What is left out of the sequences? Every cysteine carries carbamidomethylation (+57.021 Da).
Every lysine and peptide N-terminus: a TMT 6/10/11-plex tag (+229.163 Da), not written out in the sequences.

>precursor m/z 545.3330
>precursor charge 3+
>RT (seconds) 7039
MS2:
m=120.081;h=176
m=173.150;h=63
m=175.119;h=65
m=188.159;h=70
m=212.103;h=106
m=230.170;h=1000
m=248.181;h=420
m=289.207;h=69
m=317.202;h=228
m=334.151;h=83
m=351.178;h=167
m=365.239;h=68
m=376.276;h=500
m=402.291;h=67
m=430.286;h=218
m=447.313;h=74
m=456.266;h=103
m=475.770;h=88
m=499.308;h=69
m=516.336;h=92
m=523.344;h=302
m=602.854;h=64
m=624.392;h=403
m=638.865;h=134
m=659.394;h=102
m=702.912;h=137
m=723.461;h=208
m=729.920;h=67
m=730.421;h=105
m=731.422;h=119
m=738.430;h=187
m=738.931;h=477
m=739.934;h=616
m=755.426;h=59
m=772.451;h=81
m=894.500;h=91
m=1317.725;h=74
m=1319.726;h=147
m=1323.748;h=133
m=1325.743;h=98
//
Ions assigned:
376.28  y1
523.34  y2
624.39  y3
723.46  y4
602.85  y8^2
659.39  y9^2
317.20  b1
430.29  b2
755.43  b5
456.27  b6^2
894.50  b6-NH3
289.21  a1
402.29  a2
516.34  a3
120.08  imm(F)
230.17  whole tag
Proposed sequence: SLNPNRVTFK (99%)
Modified residues: only the fixed ones; Chemical formula: C68[13C]8H126N18[15N]2O19; Theoretical neutral mass: 1632.9717 Da; Backbone bonds with an ion: 7 of 9; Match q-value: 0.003; Protein's organism: Homo sapiens; Stretches of unproven order: N3-N5

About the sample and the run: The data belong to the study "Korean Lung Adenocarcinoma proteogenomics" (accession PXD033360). The sample derives from Homo sapiens. Experimental condition: material: lung tissue; clinical group: never-smoker lung adenocarcinoma without EGFR or ALK alteration; extract: tryptic peptides, high-pH reversed-phase fraction, global proteome; fraction: 21. The protease here was trypsin. The fragmentation method was HCD, and the measurements were made on Q Exactive.